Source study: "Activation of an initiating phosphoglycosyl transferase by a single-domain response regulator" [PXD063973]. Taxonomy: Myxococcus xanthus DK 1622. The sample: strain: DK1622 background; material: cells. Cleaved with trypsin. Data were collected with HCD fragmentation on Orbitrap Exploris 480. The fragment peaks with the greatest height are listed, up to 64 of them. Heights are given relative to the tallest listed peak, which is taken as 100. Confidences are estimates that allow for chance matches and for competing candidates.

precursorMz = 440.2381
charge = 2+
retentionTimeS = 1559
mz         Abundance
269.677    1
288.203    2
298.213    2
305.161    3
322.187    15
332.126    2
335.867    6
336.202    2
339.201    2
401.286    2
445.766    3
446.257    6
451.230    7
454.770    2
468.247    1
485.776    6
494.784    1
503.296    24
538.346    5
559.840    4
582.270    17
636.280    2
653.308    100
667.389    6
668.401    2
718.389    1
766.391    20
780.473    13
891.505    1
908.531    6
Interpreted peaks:
322.187	y2 +FR
451.230	y3 +E
582.270	y4 +M
653.308	y5 +A
766.391	y6 +L
298.213	b3 +LLA
305.161	y2-NH3
636.280	y5-NH3
332.126	int(AME)
Putative peptide: LLAMEFR (confidence 90%)
PTMs: none | Bond coverage: 5 of 6 | Species: Myxococcus xanthus | Precursor neutral mass: 878.462 Da | Cleavage: one end was not made by the enzyme | Residues whose order the peaks leave open: F6-R7